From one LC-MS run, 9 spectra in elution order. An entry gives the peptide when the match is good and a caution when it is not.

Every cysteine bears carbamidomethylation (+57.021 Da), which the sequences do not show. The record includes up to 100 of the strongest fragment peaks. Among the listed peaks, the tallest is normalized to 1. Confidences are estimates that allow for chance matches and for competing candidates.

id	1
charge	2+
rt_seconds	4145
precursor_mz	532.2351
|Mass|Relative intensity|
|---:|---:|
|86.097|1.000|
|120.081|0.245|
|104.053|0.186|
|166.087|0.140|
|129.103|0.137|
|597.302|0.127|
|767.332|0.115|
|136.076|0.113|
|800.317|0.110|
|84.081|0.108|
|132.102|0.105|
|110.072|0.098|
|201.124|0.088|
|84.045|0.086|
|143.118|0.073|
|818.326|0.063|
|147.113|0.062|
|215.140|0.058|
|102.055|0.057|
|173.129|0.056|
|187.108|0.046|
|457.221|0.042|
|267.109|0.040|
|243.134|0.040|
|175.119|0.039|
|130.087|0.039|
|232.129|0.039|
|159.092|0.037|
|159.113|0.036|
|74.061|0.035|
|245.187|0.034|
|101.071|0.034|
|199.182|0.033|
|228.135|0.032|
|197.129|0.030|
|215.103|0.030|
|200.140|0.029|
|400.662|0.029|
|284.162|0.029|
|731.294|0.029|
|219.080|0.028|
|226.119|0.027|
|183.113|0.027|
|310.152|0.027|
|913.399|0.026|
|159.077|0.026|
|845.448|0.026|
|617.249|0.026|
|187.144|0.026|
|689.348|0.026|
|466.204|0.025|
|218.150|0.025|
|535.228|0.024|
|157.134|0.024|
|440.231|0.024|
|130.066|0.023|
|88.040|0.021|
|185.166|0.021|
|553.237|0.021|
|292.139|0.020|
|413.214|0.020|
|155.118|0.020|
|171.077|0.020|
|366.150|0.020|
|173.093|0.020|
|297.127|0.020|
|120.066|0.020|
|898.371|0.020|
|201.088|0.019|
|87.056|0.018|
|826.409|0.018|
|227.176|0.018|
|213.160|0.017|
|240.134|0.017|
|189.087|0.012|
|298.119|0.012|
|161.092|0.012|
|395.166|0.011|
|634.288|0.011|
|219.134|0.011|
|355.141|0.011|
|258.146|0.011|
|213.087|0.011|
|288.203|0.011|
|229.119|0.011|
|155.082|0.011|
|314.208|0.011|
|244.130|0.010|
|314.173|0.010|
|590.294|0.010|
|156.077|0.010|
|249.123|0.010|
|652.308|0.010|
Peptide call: HEQASVDMF
Estimated confidence: strong
Elemental formula: C45H66N12O16S
Peak assignments: 84.045 = immonium E-H2O; 88.040 = immonium D; 101.071 = immonium Q; 102.055 = immonium E; 104.053 = immonium M; 110.072 = immonium H; 120.081 = immonium F; 166.087 = y1; 240.134 = internal-ASV-H2O; 258.146 = internal-ASV; 267.109 = b2; 297.127 = y2; 395.166 = b3; 466.204 = b4; 535.228 = b5-H2O; 553.237 = b5; 652.308 = b6; 767.332 = b7; 898.371 = b8

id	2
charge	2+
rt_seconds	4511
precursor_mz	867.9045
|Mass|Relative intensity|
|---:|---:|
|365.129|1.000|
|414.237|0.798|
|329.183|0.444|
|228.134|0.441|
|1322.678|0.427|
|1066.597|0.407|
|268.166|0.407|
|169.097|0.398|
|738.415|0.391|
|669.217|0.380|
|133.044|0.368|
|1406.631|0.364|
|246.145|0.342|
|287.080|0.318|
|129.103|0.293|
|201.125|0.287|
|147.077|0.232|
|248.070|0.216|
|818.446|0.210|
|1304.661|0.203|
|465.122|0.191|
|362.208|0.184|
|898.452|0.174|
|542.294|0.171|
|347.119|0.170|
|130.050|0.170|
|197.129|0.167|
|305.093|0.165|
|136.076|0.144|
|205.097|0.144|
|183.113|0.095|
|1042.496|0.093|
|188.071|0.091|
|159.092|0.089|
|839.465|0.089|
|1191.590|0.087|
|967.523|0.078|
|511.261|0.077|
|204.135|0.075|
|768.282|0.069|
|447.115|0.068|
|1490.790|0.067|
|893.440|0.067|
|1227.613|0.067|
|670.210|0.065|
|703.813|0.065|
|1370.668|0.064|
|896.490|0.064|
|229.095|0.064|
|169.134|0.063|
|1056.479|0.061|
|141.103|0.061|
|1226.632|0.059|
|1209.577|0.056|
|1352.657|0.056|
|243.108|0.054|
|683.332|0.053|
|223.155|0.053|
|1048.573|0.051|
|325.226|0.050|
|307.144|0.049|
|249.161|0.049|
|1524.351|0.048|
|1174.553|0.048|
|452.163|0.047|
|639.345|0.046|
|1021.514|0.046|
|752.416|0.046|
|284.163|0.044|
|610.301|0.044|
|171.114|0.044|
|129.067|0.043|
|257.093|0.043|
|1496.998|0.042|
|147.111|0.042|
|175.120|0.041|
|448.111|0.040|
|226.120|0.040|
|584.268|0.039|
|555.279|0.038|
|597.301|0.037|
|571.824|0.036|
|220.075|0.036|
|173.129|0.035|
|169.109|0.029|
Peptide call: GAVTPVKDQAVCGSCW
Estimated confidence: very strong
Elemental formula: C73H115N21O24S2
Peak assignments: 129.067 = b2; 133.044 = immonium C(cam); 159.092 = immonium W; 205.097 = y1; 228.134 = b3; 287.080 = internal-CGS-H2O; 305.093 = internal-CGS; 325.226 = internal-PVK; 329.183 = b4; 347.119 = y2-H2O; 365.129 = y2; 452.163 = y3; 465.122 = internal-CGSC; 639.345 = internal-PVKDQA; 669.217 = y5; 703.813 = y12²⁺; 768.282 = y6; 896.490 = b9; 967.523 = b10; 1048.573 = b11-H2O; 1066.597 = b11; 1209.577 = b12-NH3; 1226.632 = b12; 1352.657 = b14-H2O; 1370.668 = b14; 1406.631 = y12

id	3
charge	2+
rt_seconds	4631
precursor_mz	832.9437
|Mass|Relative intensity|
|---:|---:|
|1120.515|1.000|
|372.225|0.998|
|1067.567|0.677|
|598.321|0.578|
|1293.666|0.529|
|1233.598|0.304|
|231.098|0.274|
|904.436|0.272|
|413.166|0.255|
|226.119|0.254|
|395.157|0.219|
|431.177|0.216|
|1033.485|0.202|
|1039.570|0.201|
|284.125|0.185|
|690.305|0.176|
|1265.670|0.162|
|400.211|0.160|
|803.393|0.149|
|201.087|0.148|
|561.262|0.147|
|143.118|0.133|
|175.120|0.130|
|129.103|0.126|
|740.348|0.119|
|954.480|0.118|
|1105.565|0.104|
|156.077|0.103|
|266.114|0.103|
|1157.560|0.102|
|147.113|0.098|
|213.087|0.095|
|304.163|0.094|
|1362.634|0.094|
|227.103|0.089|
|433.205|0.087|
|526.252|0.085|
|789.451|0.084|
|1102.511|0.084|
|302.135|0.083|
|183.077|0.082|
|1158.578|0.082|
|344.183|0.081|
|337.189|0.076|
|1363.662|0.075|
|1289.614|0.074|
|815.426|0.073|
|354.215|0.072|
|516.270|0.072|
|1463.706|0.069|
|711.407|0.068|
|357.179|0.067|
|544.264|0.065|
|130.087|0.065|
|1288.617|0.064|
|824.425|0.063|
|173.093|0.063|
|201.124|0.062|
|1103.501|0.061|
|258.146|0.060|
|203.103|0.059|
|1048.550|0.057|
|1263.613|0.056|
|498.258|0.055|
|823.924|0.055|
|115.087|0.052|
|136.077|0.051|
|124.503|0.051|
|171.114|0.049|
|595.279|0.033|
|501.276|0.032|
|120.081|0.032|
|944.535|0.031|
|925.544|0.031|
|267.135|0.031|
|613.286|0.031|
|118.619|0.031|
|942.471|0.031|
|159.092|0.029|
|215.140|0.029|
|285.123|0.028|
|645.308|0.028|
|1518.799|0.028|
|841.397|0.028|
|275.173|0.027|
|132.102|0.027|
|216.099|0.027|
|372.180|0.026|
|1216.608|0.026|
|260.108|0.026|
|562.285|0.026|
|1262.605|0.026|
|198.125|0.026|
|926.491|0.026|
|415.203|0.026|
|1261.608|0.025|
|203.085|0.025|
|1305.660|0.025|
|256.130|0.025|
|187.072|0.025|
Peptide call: GWRPGADTIIPEPQK
Estimated confidence: very strong
Elemental formula: C75H117N21O22
Peak assignments: 129.103 = y1-H2O; 130.087 = y1-NH3; 147.113 = y1; 159.092 = immonium W; 226.119 = internal-PGA; 258.146 = y2-NH3; 275.173 = y2; 354.215 = y3-H2O; 372.225 = y3; 400.211 = b3; 501.276 = y4; 598.321 = y5; 711.407 = y6; 740.348 = b7; 824.425 = precursor-NH3²⁺; 841.397 = b8; 925.544 = y8; 926.491 = a9; 954.480 = b9; 1039.570 = a10; 1067.567 = b10; 1265.670 = y12; 1293.666 = b12

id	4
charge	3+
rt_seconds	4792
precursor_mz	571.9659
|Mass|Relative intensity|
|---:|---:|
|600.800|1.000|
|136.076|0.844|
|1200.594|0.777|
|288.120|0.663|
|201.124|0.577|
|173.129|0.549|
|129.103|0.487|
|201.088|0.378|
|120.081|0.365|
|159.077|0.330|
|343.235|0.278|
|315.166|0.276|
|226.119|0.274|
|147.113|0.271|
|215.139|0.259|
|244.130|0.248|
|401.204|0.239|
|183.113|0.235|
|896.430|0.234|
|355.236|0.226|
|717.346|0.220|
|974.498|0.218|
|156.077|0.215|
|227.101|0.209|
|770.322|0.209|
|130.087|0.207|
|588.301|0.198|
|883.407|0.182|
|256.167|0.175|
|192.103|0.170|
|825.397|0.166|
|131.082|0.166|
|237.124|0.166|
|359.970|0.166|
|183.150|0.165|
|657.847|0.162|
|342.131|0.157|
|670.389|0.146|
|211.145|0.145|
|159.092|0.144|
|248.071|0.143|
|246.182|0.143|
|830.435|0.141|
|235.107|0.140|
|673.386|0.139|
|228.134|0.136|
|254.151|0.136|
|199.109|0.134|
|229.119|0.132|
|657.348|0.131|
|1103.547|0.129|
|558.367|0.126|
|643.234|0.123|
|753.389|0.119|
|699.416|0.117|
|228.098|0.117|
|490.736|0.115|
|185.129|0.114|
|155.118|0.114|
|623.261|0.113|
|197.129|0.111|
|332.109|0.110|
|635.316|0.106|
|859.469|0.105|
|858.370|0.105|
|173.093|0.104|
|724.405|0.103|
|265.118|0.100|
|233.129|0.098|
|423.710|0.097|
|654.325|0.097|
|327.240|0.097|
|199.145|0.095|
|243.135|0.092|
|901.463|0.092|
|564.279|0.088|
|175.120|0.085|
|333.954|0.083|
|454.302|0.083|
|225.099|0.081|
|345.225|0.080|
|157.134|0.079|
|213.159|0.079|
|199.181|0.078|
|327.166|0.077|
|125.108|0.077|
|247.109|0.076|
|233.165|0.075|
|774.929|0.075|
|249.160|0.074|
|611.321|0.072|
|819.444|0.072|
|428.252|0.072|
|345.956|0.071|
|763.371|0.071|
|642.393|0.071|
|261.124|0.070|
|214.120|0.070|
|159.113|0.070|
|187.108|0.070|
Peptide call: LSAEIPEDWDSKPVK
Estimated confidence: very strong
Elemental formula: C77H120N18O26
Peak assignments: 129.103 = y1-H2O; 130.087 = y1-NH3; 147.113 = y1; 159.092 = immonium W; 173.129 = a2; 183.113 = b2-H2O; 201.124 = b2; 246.182 = y2; 254.151 = b3-H2O; 288.120 = internal-SAE; 342.131 = internal-PED; 343.235 = y3; 401.204 = b4; 454.302 = y4-NH3; 558.367 = y5; 600.800 = y10²⁺; 643.234 = internal-PEDWD; 657.348 = y11²⁺; 657.847 = y11²⁺ isotope; 673.386 = y6; 859.469 = y7; 974.498 = y8; 1103.547 = y9; 1200.594 = y10

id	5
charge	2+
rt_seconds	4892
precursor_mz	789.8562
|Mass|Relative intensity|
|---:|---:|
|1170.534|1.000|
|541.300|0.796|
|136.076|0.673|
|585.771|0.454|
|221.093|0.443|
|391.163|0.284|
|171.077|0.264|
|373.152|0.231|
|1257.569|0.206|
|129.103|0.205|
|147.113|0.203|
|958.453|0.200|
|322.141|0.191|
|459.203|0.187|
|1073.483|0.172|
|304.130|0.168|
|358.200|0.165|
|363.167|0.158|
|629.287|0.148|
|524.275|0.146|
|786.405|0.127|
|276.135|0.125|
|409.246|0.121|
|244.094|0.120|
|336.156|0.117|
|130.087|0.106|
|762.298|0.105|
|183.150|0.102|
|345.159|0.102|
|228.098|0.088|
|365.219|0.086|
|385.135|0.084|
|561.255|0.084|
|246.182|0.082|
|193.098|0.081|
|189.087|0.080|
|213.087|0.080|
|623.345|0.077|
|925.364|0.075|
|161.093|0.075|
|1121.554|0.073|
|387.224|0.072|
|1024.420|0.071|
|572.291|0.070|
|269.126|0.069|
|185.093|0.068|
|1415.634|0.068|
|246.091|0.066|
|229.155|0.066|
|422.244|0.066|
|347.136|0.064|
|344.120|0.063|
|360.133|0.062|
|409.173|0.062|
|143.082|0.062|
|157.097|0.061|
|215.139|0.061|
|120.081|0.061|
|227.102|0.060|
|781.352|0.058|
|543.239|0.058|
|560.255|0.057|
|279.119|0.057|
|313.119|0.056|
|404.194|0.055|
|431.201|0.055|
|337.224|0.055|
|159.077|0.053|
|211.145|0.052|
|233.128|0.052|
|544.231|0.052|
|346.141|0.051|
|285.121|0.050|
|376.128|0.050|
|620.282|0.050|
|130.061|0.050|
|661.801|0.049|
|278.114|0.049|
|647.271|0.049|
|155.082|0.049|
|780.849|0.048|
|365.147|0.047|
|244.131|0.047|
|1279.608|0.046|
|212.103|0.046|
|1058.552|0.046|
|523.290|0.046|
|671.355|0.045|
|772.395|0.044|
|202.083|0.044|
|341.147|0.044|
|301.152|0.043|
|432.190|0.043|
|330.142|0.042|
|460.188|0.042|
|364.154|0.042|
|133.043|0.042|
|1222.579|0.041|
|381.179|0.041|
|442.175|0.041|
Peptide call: YGTSPDGDYVDYVK
Estimated confidence: very strong
Elemental formula: C71H99N15O26
Peak assignments: 129.103 = y1-H2O; 130.087 = y1-NH3; 136.076 = immonium Y; 147.113 = y1; 157.097 = internal-SP-CO; 159.077 = internal-GT; 161.093 = internal-TS-CO; 171.077 = internal-TS-H2O; 185.093 = internal-SP; 189.087 = internal-TS; 193.098 = a2; 213.087 = internal-PD; 221.093 = b2; 229.155 = y2-NH3; 246.182 = y2; 304.130 = b3-H2O; 322.141 = b3; 381.179 = a4; 385.135 = internal-PDGD; 391.163 = b4-H2O; 409.173 = b4; 409.246 = y3; 524.275 = y4; 585.771 = y10²⁺; 620.282 = y11-H2O²⁺; 623.345 = y5; 629.287 = y11²⁺; 647.271 = internal-PDGDYV; 780.849 = precursor-H2O²⁺; 781.352 = precursor-H2O²⁺ isotope; 786.405 = y6; 958.453 = y8; 1073.483 = y9; 1170.534 = y10; 1257.569 = y11; 1415.634 = y13

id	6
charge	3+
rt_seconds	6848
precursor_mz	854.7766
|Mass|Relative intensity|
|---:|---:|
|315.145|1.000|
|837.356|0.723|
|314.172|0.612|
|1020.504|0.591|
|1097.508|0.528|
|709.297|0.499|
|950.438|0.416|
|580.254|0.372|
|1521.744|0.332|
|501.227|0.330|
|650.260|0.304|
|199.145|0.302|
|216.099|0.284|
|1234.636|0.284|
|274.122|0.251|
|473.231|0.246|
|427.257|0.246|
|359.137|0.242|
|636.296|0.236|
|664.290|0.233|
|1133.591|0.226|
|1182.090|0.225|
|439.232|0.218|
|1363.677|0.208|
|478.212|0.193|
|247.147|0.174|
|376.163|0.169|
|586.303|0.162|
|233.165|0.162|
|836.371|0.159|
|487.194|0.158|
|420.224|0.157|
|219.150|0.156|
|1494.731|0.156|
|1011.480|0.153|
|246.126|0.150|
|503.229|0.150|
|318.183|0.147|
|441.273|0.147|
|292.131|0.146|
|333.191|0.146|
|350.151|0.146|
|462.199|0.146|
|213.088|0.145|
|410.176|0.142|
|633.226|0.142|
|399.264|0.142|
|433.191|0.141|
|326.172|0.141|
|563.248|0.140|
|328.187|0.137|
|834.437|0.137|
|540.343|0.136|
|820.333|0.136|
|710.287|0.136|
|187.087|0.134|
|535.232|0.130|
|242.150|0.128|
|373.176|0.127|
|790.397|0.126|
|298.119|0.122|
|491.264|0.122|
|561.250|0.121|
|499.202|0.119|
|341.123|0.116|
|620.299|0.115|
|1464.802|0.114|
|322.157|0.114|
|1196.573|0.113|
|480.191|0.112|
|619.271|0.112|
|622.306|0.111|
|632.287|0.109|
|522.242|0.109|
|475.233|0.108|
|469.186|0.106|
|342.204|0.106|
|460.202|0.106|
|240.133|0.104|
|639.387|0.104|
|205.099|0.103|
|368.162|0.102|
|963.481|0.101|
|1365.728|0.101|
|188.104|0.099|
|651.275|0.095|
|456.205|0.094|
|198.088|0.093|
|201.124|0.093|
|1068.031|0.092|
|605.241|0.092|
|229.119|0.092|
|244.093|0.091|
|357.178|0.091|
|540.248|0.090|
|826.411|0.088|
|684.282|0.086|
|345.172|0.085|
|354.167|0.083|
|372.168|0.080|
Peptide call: VVDLLNEEKPDLVFLQECSSAR with an M+1 precursor
Estimated confidence: very strong
Elemental formula: C111H181N29O38S
Peak assignments: 199.145 = b2; 314.172 = b3; 326.172 = internal-PDL; 328.187 = internal-VDL; 333.191 = y3; 342.204 = internal-DLL; 357.178 = internal-LNE; 399.264 = a4; 410.176 = y7-H2O²⁺; 420.224 = y4; 427.257 = b4; 441.273 = internal-VDLL; 540.248 = y9-H2O²⁺; 540.343 = b5; 580.254 = y5; 709.297 = y6; 820.333 = y7-NH3; 837.356 = y7; 950.438 = y8; 1011.480 = y17²⁺; 1068.031 = y18²⁺; 1097.508 = y9; 1182.090 = y20²⁺; 1196.573 = y10; 1234.636 = b11-H2O; 1365.728 = b12; 1464.802 = b13; 1521.744 = y13

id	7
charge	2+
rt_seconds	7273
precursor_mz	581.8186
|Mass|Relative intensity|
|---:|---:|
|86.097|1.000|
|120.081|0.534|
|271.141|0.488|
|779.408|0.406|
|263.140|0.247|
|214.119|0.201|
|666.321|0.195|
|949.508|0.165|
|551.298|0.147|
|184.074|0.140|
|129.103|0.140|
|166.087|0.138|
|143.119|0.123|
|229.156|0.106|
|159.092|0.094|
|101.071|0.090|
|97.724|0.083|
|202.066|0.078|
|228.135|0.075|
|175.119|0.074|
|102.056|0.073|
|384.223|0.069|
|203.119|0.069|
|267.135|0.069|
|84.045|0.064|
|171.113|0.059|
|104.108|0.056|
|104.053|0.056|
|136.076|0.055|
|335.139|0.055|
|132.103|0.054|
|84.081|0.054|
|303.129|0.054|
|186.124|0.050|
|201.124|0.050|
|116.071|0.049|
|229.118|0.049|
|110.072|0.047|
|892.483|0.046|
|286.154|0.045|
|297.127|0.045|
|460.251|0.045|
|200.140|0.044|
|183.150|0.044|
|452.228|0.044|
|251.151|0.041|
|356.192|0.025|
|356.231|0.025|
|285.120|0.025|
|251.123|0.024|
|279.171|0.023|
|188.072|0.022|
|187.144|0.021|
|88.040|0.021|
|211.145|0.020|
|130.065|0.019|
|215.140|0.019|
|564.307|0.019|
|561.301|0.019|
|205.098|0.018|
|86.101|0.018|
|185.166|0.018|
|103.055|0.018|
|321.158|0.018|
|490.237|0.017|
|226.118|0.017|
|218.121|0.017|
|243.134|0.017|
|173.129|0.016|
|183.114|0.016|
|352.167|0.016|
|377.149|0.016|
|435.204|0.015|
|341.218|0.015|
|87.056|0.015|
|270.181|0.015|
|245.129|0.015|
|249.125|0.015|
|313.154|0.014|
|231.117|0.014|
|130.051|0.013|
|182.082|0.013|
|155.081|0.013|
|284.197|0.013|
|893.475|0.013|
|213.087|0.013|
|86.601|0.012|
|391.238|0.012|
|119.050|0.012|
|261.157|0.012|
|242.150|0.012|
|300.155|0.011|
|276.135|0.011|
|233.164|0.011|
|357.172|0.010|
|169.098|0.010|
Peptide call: [Carbamyl]-GIGILDVNYR
Estimated confidence: strong
Elemental formula: C51H83N15O16
Peak assignments: 86.097 = immonium L/I; 87.056 = immonium N; 88.040 = immonium D; 136.076 = immonium Y; 143.119 = internal-IG-CO; 171.113 = internal-IG; 175.119 = y1; 186.124 = a2; 201.124 = internal-LD-CO; 214.119 = b2; 229.118 = internal-LD; 271.141 = b3; 284.197 = internal-IGI; 321.158 = y2-NH3; 356.231 = a4; 384.223 = b4; 435.204 = y3-NH3; 452.228 = y3; 551.298 = y4; 666.321 = y5; 779.408 = y6; 892.483 = y7; 949.508 = y8

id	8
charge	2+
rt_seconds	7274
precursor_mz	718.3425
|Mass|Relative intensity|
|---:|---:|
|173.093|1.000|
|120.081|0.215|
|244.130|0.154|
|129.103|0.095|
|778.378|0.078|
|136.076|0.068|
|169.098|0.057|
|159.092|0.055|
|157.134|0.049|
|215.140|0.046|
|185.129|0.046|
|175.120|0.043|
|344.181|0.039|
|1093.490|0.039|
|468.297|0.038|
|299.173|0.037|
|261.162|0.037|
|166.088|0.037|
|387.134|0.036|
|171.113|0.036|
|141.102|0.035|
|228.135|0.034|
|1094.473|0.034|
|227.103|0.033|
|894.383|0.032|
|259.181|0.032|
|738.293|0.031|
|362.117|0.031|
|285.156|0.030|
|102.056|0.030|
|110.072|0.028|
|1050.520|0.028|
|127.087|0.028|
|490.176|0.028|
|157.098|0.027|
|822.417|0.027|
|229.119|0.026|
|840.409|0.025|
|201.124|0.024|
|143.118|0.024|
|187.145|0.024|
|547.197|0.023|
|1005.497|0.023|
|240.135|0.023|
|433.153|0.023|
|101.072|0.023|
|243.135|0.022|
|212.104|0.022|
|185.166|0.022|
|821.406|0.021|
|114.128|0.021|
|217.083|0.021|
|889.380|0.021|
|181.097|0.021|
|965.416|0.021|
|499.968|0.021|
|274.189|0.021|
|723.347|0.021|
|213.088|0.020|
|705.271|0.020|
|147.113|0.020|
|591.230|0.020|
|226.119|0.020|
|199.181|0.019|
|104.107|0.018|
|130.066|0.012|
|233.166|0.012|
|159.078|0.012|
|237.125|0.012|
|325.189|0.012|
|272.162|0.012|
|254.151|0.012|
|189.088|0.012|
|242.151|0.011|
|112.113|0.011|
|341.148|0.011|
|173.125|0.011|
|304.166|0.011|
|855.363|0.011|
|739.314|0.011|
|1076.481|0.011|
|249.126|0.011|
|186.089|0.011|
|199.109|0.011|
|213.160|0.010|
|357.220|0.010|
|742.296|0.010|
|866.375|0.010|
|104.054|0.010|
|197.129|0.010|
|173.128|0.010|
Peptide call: AINPECGFFGVAPG
Estimated confidence: moderate
Peak assignments: 102.056 = immonium E; 120.081 = immonium F; 129.103 = internal-GV-CO; 141.102 = internal-AP-CO; 143.118 = internal-VA-CO; 157.098 = internal-GV; 157.134 = a2; 169.098 = internal-AP; 171.113 = internal-VA; 173.093 = y2; 185.129 = b2; 199.109 = internal-PE-CO; 212.104 = internal-NP; 226.119 = y3-H2O; 227.103 = internal-PE; 228.135 = internal-IN; 244.130 = y3; 299.173 = b3; 304.166 = internal-FGV; 325.189 = y4-H2O; 341.148 = internal-NPE; 387.134 = internal-PEC; 738.293 = internal-PECGFF; 1093.490 = b10

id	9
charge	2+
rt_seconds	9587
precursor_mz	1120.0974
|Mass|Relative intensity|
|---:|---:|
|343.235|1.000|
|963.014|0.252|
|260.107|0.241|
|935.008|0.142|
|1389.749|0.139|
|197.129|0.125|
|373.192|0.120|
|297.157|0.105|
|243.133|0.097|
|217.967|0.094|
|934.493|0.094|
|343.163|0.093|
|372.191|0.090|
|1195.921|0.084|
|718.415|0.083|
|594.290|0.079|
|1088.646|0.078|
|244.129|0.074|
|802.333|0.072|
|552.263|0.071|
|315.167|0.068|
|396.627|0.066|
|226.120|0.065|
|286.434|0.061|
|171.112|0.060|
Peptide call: [Carbamyl]-VTAGPGPNIDWTVAVEFVPVK
Estimated confidence: weak
Peak assignments: 171.112 = internal-VA; 197.129 = internal-VP; 226.120 = b2-H2O; 244.129 = b2; 297.157 = b3-H2O; 315.167 = b3; 343.163 = internal-NID; 343.235 = y3; 372.191 = b4; 594.290 = internal-PGPNID; 718.415 = y6; 963.014 = y18²⁺; 1088.646 = y10; 1389.749 = y12

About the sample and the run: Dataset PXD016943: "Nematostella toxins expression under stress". Organism(s): Nematostella vectensis. Conditions of this sample: material: whole polyps (3 females pooled); strain: North Carolina population; treatment: control (20 °C, normal conditions). enzyme=trypsin. The fragmentation method was HCD, and the measurements were made on Q Exactive.